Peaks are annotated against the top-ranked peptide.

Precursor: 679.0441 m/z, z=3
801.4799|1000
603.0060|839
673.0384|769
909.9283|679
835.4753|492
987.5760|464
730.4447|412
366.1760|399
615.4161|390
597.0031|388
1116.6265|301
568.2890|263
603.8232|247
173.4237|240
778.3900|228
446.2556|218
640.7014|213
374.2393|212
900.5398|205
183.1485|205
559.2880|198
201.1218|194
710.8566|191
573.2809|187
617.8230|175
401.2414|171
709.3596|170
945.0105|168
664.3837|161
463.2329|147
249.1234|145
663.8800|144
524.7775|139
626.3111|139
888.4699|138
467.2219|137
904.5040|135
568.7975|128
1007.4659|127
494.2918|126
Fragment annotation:
y3 +NLK	374.2393
y5 +LK	615.4161
y6 +D	730.4447
y7 +A	801.4799
y7 2+	401.2414
y8 +V	900.5398
y9 +S	987.5760
y9 2+	494.2918
y10 +E	1116.6265
y12 2+ +PI	663.8800
y15 2+ +TNK	835.4753
y16 3+ +H	603.0060
y17 3+ +L	640.7014
b3 +DLH	366.1760
b4 +T	467.2219
b6 +NK	709.3596
b9 2+ +PIE	524.7775
b10 2+ +S	568.2890
b11 2+ +V	617.8230
b13 2+ +AD	710.8566
b16 2+ +LKN	888.4699
b17 2+ +L	945.0105
b10-H2O 2+	559.2880
a2	201.1218
prec-H2O 3+	673.0384
y12 2+ M+1	664.3837
Proposed peptide: DLHTNKPIESVADLKNLK [90%]; DLHTNKPIESVADLKNIK [10%]
PTMs: none; Molecular formula: C89H151N25O29; Monoisotopic mass: 2034.1110 Da; Mass error: -0.2 ppm; Backbone bonds with an ion: 14 of 17; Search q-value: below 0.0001; Neutral mass: 2034.110 Da; Order not shown by the fragments: N5-K6, P7-I8, L14-K15

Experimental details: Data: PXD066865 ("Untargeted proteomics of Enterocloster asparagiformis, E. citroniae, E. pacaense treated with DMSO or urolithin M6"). Anaerobic cultures treated 4 h with 50 µM urolithin M6 or DMSO; cells pelleted, PBS-washed, sonicated in Tris/NaCl lysis buffer with protease inhibitors; soluble proteins analysed by untargeted LC-MS/MS on an Orbitrap Fusion. Recorded for this sample: material: cell lysate; treatment: vehicle (DMSO); time: 4 h. Enzyme used for proteolysis: trypsin. Instrument of acquisition: Orbitrap Fusion.